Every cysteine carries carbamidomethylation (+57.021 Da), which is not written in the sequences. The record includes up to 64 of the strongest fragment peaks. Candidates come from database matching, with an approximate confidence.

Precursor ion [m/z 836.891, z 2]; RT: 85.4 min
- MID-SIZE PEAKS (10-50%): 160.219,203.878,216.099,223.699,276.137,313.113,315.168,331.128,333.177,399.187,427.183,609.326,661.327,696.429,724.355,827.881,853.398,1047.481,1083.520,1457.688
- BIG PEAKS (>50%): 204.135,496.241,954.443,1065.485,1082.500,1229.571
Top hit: QSDLFQTEDLYEGK
Conf.: high
Mods: none; Chemical formula: C73H109N17O28; Theoretical neutral mass: 1671.7628 Da; Share of listed intensity explained: 84%; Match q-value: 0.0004; Protein match: Calponin-homology (CH) domain-containing protein (BV898_07788, A0A1W0WSL8)
Ions assigned: 204.14 (y2) | 216.10 (b2) | 276.14 (internal-FQ) | 313.11 (b3-H2O) | 315.17 (y3-H2O) | 331.13 (b3) | 333.18 (y3) | 427.18 (b4-NH3) | 496.24 (y4) | 609.33 (y5) | 724.36 (y6) | 827.88 (precursor-H2O 2+) | 853.40 (y7) | 954.44 (y8) | 1065.49 (y9-NH3) | 1082.50 (y9) | 1229.57 (y10) | 1457.69 (y12)

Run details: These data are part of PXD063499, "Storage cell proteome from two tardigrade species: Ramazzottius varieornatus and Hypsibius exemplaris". The study covers Ramazzottius varieornatus and Hypsibius exemplaris. Sample conditions: material: storage cells; treatment: starved 48 h. The digesting enzyme was trypsin. The instrument was Orbitrap Exploris 480, and the fragmentation method was HCD.